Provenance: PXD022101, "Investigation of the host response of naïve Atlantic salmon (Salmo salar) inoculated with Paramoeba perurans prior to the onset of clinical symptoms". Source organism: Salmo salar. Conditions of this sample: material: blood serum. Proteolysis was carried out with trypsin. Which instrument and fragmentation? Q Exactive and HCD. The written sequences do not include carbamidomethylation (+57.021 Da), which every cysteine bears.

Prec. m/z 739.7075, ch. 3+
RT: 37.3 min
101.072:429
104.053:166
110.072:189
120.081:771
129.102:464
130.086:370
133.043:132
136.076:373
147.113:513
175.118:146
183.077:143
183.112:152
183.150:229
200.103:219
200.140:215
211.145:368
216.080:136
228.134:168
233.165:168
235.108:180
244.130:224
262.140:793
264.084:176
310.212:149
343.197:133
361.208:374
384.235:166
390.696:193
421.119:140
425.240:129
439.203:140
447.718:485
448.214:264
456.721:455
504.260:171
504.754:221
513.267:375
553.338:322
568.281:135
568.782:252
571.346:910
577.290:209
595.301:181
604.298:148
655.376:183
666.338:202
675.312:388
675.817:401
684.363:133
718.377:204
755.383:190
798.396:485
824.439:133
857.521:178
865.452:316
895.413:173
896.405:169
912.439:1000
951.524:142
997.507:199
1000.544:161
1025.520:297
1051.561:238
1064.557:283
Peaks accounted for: 147.11 is y1 +K, 262.14 is y2 +D, 361.21 is y3 +V, 571.35 is y5 +PL, 718.38 is y6 +M[Oxidation], 865.45 is y7 +F, 1064.56 is y9 +AQ, 228.13 is b2 +QV, 384.24 is b3 +R, 798.40 is b7, 912.44 is b8 +N, 456.72 is b8²⁺, 1025.52 is b9 +L, 513.27 is b9²⁺, 577.29 is b10²⁺ +Q, 129.10 is y1-H2O, 130.09 is y1-NH3, 244.13 is y2-H2O, 343.20 is y3-H2O, 553.34 is y5-H2O, 1000.54 is y9-CH4SO, 595.30 is b5-NH3, 666.34 is b6-NH3, 390.70 is b7-H2O²⁺, 895.41 is b8-NH3, 447.72 is b8-H2O²⁺, 448.21 is b8-NH3²⁺, 504.26 is b9-H2O²⁺, 504.75 is b9-NH3²⁺, 568.28 is b10-H2O²⁺, 568.78 is b10-NH3²⁺, 604.30 is b11-NH3²⁺, 101.07 is a1, 200.14 is a2, 183.15 is PL-CO internal, 200.10 is QA internal, 211.15 is PL internal, 310.21 is PLV internal, 425.24 is PLVD internal, 104.05 is M immonium, 120.08 is F immonium
Candidate: QVRPMADNLQAQFM[Oxidation]PLVDK [very high, 99%]
PTMs: oxidation on M14
Chemical formula: C96H157N27O29S2
Precursor error: -3.4 ppm
Explained intensity: 75%
Backbone bonds with an ion: 12 of 18
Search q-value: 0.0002
Taxon: Salmo salar
Order taken from the database: Q1-V2, P4-D7, A11-Q12, P15-L16